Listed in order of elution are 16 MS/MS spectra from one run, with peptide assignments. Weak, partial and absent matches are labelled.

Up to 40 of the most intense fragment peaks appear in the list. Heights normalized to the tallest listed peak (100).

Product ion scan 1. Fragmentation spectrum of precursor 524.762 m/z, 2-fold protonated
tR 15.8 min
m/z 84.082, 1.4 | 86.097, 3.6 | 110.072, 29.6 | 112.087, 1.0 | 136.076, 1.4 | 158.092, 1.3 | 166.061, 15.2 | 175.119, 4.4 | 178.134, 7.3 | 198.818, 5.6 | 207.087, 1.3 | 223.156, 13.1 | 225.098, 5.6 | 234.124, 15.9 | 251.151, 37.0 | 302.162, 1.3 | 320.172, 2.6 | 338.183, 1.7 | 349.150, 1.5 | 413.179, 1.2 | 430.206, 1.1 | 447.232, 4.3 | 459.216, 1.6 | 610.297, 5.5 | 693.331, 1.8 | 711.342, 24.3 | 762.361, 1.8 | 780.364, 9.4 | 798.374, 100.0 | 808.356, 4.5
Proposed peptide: LHSTYGQSR, probability 99%
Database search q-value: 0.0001
Peaks accounted for: 175.119: y1; 447.232: y4; 610.297: y5; 711.342: y6; 798.374: y7; 251.151: b2; 338.183: b3; 158.092: y1-NH3; 430.206: y4-NH3; 693.331: y6-H2O; 780.364: y7-H2O; 459.216: y8-H2O²⁺; 320.172: b3-H2O; 223.156: a2; 207.087: int HS-H2O; 225.098: int HS; 349.150: int YGQ; 86.097: imm(L/I); 110.072: imm(H); 112.087: imm(R-NH3); 136.076: imm(Y)

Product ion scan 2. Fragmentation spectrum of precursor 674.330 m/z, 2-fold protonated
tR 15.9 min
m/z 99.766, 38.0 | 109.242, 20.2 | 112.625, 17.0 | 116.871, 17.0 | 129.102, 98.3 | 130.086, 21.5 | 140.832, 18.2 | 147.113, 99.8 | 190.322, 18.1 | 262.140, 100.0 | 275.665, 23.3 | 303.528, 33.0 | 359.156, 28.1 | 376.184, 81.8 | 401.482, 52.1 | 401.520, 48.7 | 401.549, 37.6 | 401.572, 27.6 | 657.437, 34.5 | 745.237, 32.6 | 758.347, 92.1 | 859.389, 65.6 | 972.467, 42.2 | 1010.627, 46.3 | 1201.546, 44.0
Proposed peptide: TNREEQTINDK, probability 99%
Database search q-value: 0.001
Peaks accounted for: 147.113: y1; 262.140: y2; 376.184: y3; 758.347: b6; 859.389: b7; 972.467: b8; 1201.546: b10; 129.102: y1-H2O; 130.086: y1-NH3; 359.156: y3-NH3

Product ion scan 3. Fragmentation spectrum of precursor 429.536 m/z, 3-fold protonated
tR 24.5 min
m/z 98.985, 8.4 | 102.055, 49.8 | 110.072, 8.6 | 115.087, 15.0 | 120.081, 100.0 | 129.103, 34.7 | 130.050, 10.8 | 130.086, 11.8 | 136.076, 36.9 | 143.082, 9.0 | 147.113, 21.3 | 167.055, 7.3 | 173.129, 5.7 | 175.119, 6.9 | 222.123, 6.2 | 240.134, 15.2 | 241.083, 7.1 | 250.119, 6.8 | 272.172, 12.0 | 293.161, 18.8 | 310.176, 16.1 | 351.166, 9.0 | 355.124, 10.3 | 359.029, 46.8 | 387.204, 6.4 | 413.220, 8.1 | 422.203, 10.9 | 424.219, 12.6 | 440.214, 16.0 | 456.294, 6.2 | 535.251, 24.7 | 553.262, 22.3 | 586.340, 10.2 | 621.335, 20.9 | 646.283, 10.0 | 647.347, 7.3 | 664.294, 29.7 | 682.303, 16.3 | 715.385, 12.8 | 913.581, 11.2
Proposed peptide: EKAEFEENYK, probability 99%
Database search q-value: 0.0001
Peaks accounted for: 147.113: y1; 310.176: y2; 424.219: y3; 553.262: y4; 682.303: y5; 129.103: y1-H2O; 130.086: y1-NH3; 535.251: y4-H2O; 664.294: y5-H2O; 240.134: b2-H2O; 440.214: b4-H2O; 102.055: a1; 120.081: imm(F); 136.076: imm(Y)

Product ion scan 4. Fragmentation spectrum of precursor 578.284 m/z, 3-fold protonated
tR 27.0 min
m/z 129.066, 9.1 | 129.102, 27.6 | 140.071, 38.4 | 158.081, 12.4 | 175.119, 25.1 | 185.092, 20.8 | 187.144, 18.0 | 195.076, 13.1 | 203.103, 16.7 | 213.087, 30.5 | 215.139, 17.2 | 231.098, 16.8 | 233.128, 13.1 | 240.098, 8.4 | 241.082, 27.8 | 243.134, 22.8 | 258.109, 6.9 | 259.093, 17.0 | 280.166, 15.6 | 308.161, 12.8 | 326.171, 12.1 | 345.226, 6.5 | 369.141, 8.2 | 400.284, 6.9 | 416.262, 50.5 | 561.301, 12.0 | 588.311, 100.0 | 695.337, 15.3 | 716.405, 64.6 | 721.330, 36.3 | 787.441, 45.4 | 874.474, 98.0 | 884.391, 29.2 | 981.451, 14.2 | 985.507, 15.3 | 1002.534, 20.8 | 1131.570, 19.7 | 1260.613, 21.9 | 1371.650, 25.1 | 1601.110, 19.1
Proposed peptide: ETLEEEQSAKGDLQR, probability 99%
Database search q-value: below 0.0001
Peaks accounted for: 175.119: y1; 416.262: y3; 588.311: y5; 716.405: y6; 787.441: y7; 874.474: y8; 1002.534: y9; 1131.570: y10; 1260.613: y11; 695.337: y12²⁺; 231.098: b2; 985.507: y9-NH3; 1371.650: y12-H2O; 213.087: b2-H2O; 326.171: b3-H2O; 203.103: a2; 187.144: int TL-CO; 215.139: int TL; 240.098: int EQ-H2O; 241.082: int EE-H2O; 243.134: int LE; 258.109: int EQ; 259.093: int EE
Apparently also in the isolation window: SSPYC[Carbamidomethyl]TDVAR, 2+, precursor 578.26. Ions: 345.226: y3; 561.301: y5; 721.330: y6; 884.391: y7; 981.451: y8

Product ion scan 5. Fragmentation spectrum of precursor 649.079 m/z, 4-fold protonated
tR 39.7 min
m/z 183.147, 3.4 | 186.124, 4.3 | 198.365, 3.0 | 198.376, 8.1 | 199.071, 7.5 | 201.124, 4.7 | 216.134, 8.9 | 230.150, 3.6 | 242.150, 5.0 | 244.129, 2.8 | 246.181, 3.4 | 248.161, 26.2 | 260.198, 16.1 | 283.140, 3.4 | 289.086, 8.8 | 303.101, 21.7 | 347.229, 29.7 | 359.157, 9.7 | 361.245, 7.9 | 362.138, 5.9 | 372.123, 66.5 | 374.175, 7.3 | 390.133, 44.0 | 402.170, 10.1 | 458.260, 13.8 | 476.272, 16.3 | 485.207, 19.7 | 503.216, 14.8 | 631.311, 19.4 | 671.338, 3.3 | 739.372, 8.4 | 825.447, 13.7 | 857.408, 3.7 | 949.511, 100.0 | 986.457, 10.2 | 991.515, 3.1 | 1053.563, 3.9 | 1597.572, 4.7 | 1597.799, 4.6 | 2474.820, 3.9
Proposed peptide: KKDSPDWEVATSDGKPITSNYVR, probability 60%
Peaks accounted for: 739.372: y6; 949.511: y8; 671.338: b6; 857.408: b7; 986.457: b8

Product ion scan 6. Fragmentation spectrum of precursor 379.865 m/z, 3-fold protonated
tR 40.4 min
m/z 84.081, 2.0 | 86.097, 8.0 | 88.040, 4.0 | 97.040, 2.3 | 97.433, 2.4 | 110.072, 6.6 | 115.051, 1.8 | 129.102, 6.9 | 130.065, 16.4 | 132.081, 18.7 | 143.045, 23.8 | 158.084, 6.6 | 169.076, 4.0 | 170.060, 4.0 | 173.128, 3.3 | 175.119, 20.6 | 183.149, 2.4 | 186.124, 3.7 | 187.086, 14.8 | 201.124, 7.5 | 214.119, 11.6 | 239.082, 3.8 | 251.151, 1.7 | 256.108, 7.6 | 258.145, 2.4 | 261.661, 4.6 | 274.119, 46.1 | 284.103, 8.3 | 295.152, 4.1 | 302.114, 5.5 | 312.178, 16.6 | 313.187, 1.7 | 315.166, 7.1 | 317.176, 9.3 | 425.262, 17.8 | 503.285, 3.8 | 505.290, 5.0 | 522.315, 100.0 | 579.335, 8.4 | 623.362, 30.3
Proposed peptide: DWGGVTPLHR, probability 99%
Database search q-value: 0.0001
Peaks accounted for: 175.119: y1; 312.178: y2; 425.262: y3; 522.315: y4; 261.661: y4²⁺; 623.362: y5; 302.114: b2; 295.152: y2-NH3; 505.290: y4-NH3; 284.103: b2-H2O; 88.040: a1; 274.119: a2; 115.051: int GG; 173.128: int VT-CO; 201.124: int VT; 214.119: int GGV; 251.151: int LH; 258.145: int GVT; 315.166: int GGVT; 86.097: imm(L/I); 110.072: imm(H)

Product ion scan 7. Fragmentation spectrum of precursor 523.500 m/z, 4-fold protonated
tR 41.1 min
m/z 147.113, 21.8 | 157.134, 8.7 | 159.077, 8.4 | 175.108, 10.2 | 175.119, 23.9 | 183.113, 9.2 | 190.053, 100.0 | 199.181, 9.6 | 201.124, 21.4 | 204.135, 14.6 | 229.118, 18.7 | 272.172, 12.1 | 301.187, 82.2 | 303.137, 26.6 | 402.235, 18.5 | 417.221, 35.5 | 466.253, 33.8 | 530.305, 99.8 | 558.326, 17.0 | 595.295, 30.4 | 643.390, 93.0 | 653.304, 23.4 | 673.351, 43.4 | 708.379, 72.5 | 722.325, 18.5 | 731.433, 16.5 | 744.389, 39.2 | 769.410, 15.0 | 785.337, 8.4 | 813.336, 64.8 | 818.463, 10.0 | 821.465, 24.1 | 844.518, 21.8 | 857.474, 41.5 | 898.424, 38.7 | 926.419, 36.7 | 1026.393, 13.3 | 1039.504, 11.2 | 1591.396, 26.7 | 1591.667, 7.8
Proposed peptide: IDAVC[Carbamidomethyl]HEGEQMILEGHPR, probability 90%
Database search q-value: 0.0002
Peaks accounted for: 175.119: y1; 272.172: y2; 466.253: y4; 595.295: y5; 708.379: y6; 821.465: y7; 229.118: b2; 201.124: a2

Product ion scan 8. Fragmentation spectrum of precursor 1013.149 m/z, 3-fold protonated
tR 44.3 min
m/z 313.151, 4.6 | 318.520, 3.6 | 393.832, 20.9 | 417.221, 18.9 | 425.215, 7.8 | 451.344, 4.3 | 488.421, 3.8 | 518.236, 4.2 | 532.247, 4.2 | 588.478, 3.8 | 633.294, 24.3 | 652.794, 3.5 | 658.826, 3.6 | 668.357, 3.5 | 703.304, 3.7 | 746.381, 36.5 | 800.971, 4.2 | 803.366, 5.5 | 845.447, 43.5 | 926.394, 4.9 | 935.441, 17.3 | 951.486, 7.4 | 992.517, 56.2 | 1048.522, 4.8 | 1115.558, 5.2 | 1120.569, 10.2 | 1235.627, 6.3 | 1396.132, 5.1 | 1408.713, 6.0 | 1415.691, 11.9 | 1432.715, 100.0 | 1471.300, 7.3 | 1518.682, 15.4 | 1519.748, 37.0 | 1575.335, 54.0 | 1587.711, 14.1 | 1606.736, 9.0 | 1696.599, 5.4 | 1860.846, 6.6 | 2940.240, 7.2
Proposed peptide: SSIHENSGNHLDNLSPTNQFVITDNQR, probability 90%
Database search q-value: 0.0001
Peaks accounted for: 417.221: y3; 532.247: y4; 633.294: y5; 746.381: y6; 845.447: y7; 992.517: y8; 1120.569: y9; 1432.715: y12; 1519.748: y13; 425.215: b4; 926.394: b9; 703.304: b13²⁺; 1518.682: b14; 803.366: b15²⁺; 1415.691: y12-NH3; 1587.711: b15-H2O; 313.151: int PTN

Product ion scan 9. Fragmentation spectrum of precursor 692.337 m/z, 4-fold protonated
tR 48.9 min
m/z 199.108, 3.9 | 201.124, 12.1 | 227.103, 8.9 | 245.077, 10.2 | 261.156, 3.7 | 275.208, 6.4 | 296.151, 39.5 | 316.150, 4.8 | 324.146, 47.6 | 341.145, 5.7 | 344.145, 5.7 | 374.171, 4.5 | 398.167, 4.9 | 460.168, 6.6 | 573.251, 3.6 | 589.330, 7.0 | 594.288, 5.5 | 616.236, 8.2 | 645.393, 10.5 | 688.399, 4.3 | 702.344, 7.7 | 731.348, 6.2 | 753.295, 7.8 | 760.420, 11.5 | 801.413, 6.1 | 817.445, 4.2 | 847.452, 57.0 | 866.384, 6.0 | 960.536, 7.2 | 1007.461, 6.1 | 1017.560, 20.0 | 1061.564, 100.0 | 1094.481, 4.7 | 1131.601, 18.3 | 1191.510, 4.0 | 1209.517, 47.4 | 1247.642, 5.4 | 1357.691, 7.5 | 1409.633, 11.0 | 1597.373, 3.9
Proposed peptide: TVDEVLHHFESDPENGLSDEQIKK, probability 90%
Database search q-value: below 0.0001
Peaks accounted for: 275.208: y2; 645.393: y5; 760.420: y6; 847.452: y7; 960.536: y8; 1017.560: y9; 1131.601: y10; 1357.691: y12; 201.124: b2; 316.150: b3; 1409.633: b12; 866.384: b15-H2O²⁺; 341.145: int PEN; 344.145: int VDE; 398.167: int PENG; 460.168: int SDEQ
Apparently also in the isolation window: HWPFEVTQVGGK, 2+, precursor 692.85. Ions: 261.156: y3; 324.146: b2; 589.330: y6; 688.399: y7; 817.445: y8; 1061.564: y10; 1247.642: y11

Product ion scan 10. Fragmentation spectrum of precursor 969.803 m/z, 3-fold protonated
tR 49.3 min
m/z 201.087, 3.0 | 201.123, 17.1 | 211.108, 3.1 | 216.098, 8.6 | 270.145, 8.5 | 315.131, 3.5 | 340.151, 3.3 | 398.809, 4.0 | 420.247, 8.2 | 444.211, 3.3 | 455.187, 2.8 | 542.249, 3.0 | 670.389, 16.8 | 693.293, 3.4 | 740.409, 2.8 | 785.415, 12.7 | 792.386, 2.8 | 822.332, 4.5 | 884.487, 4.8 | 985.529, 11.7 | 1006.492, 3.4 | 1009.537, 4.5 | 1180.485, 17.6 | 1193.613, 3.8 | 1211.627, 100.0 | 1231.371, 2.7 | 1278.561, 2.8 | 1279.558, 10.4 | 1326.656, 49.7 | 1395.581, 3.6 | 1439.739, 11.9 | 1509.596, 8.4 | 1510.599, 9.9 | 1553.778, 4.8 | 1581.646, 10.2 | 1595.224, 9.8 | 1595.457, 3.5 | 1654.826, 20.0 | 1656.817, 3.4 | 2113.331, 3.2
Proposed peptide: ISSASSEYNNTVTNIDPETVDHISSVK, probability 90%
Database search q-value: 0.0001
Peaks accounted for: 420.247: y4; 670.389: y6; 785.415: y7; 884.487: y8; 985.529: y9; 1211.627: y11; 1326.656: y12; 1439.739: y13; 1553.778: y14; 1654.826: y15; 201.123: b2; 1193.613: y11-H2O; 270.145: b3-H2O; 216.098: int NT; 444.211: int TNID; 542.249: int PETVD

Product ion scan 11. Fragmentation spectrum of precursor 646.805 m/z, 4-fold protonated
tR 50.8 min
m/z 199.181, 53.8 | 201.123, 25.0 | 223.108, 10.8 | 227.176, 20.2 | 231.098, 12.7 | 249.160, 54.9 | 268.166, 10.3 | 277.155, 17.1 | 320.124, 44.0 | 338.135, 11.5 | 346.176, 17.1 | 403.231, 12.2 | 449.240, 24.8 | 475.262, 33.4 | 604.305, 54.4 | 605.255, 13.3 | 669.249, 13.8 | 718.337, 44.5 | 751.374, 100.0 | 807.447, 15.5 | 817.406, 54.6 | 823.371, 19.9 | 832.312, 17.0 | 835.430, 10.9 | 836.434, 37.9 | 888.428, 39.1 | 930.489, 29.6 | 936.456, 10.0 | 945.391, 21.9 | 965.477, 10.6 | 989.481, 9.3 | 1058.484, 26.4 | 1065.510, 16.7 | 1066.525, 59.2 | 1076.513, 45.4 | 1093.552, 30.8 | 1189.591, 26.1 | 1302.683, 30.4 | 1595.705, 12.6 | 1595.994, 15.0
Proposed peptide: SSYISGEEEHYLLSTHFEATGAR, probability 90%
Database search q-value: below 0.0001
Peaks accounted for: 475.262: y5; 604.305: y6; 751.374: y7; 888.428: y8; 989.481: y9; 1076.513: y10; 1189.591: y11; 1302.683: y12; 338.135: b3; 320.124: b3-H2O

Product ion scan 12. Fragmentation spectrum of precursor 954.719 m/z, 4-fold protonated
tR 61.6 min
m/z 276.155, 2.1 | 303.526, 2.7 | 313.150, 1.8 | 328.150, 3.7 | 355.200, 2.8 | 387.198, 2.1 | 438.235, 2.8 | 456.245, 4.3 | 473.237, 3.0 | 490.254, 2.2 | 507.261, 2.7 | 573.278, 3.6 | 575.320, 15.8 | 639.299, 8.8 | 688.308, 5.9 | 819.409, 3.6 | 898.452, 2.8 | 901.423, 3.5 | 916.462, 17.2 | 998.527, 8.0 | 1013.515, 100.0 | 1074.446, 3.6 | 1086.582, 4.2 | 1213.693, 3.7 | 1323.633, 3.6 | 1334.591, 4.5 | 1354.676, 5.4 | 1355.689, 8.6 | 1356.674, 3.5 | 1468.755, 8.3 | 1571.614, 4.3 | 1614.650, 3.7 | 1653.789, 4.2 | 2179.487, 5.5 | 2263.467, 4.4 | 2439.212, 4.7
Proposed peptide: GSNKWDSSPDFLINLEKDTAEPETKPPTLDDVEK, probability 90%
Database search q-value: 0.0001
Peaks accounted for: 276.155: y2; 490.254: y4; 819.409: y7; 916.462: y8; 1013.515: y9; 507.261: y9²⁺; 1468.755: y13; 387.198: b4; 573.278: b5; 688.308: b6; 1074.446: b10; 1334.591: b12; 898.452: y8-H2O; 1354.676: y12-NH3; 328.150: int PET; 456.245: int PETK; 473.237: int PDFL; 639.299: int PPTLDD; 1355.689: y12-NH3+i

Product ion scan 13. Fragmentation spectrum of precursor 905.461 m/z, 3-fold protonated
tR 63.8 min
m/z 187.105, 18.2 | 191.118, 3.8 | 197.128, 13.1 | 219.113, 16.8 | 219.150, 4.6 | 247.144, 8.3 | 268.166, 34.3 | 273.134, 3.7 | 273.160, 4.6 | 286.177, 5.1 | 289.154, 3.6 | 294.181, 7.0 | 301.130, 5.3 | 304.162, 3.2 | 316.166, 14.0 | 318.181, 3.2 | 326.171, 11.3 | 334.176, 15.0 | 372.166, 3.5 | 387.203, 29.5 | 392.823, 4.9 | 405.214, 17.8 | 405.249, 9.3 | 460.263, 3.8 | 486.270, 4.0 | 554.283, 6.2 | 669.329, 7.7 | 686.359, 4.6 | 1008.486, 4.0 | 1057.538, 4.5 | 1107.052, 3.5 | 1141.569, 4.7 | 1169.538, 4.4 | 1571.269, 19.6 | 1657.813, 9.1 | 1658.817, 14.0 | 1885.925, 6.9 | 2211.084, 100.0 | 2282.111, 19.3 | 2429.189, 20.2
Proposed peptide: VSVFAPVELDSEALAETAAQPERER, probability 90%
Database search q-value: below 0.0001
Peaks accounted for: 304.162: y2; 460.263: y3; 686.359: y5; 1885.925: y17; 2211.084: y20; 2282.111: y21; 1141.569: y21²⁺; 2429.189: y22; 187.105: b2; 286.177: b3; 1657.813: b16; 669.329: y5-NH3; 1169.538: y10-NH3; 268.166: b3-H2O; 486.270: b5-H2O; 191.118: int FA-CO; 197.128: int PV; 219.113: int FA; 219.150: int VF-CO; 247.144: int VF; 316.166: int FAP; 318.181: int VFA; 326.171: int PVE; 334.176: int SVF; 405.214: int SVFA; 554.283: int PVELD; 1658.817: b16+i

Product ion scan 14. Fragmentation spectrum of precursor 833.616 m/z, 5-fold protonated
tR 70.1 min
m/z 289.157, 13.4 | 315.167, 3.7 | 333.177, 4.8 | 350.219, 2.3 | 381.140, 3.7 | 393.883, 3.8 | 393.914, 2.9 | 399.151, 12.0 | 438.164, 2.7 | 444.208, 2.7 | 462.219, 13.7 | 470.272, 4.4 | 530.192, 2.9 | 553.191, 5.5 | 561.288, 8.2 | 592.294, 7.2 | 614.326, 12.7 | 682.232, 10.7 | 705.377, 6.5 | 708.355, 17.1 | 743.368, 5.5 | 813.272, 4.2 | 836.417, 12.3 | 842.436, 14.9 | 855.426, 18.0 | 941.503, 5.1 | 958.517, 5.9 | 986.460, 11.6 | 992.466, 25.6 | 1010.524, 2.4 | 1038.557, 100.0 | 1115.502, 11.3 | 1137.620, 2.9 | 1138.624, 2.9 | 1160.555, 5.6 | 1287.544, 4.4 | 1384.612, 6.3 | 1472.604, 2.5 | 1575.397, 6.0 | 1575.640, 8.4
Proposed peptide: YLTDVERDPAHLLYNTHYMLTDDLHVPVVEPIDNR, probability 90%
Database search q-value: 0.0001
Peaks accounted for: 289.157: y2; 614.326: y5; 743.368: y6; 842.436: y7; 941.503: y8; 1038.557: y9; 1137.620: y10; 592.294: b5; 992.466: b8; 1160.555: b10; 350.219: int LHV; 1138.624: y10+i

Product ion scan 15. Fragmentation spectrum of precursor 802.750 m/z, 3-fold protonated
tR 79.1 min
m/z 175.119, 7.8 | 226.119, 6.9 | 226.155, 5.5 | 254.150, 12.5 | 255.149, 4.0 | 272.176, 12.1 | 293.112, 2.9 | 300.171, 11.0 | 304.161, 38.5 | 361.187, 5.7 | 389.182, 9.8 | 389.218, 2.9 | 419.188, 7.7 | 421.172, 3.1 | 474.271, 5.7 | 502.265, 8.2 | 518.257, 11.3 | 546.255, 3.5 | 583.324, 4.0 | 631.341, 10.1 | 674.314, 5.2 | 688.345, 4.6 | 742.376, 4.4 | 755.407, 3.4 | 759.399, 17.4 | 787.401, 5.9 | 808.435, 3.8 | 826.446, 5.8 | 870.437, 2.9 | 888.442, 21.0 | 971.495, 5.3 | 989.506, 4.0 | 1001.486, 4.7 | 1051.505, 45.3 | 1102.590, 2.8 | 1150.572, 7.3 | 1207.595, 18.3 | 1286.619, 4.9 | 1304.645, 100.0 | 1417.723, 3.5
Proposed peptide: WLVTTPGAYLPGVYEQIVDER, probability 99%
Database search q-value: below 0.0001
Peaks accounted for: 175.119: y1; 304.161: y2; 419.188: y3; 518.257: y4; 631.341: y5; 759.399: y6; 888.442: y7; 1051.505: y8; 1150.572: y9; 1207.595: y10; 1304.645: y11; 1417.723: y12; 300.171: b2; 755.407: b7; 826.446: b8; 989.506: b9; 1102.590: b10; 742.376: y6-NH3; 870.437: y7-H2O; 583.324: b5-H2O; 808.435: b8-H2O; 971.495: b9-H2O; 272.176: a2; 226.119: int PGA; 254.150: int PGV; 293.112: int YE; 389.182: int PGAY; 421.172: int YEQ; 502.265: int PGAYL; 546.255: int PGVYE; 674.314: int PGVYEQ

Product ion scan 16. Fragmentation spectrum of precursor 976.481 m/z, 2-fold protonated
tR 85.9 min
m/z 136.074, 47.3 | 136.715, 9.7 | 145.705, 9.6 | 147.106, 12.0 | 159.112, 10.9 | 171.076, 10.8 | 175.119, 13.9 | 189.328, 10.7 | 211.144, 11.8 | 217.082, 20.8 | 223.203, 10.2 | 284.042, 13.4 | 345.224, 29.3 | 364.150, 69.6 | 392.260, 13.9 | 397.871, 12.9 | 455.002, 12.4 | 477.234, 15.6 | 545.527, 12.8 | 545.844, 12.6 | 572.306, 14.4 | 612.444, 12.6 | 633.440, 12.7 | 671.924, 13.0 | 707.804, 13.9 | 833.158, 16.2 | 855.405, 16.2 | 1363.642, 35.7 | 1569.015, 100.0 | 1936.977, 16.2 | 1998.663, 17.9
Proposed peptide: TDFLIEDLETDLSDGLR, probability 90%
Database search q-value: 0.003
Peaks accounted for: 175.119: y1; 345.224: y3; 217.082: b2; 364.150: b3; 477.234: b4; 572.306: b5-H2O

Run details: Derived from Schistosoma mansoni. Experimental condition: material: esophageal fragment; time: adult, 45 days after mouse infection. Enzymatic digestion was performed using trypsin.